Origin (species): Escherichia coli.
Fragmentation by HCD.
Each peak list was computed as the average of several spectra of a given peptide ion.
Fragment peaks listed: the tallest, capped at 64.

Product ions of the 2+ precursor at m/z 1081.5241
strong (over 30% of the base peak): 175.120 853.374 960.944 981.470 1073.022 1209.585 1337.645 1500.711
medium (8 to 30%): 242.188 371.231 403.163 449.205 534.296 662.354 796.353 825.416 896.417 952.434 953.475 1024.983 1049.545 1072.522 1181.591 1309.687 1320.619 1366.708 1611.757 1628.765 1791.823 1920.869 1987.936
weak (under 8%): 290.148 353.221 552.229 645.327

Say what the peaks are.
175.120 y_1, 290.148 y_2, 552.229 y_4, 796.353 y_6, 853.374 y_7, 981.470 y_8, 1209.585 y_10, 1337.645 y_11, 1500.711 y_12, 1628.765 y_13, 1791.823 y_14, 896.417 y_14++, 1920.869 y_15, 960.944 y_15++, 1024.983 y_16++, 242.188 b_2, 371.231 b_3, 534.296 b_4, 662.354 b_5, 825.416 b_6, 953.475 b_7, 1181.591 b_9, 1309.687 b_10, 1366.708 b_11, 1987.936 b_16, 1320.619 y_11-NH3, 952.434 y_15-NH3++, 353.221 b_3-H2O, 645.327 b_5-NH3, 1072.522 parent-H2O++, 1073.022 parent-NH3++

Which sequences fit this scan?
1) LKEYQYQEVKGPFMMDR 99%

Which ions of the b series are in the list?
b2, b3, b4, b5, b6, b7, b9, b10, b11 and b16.

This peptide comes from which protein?
Threonine--tRNA ligase (thrS, P0A8M3), residues 285 to 301.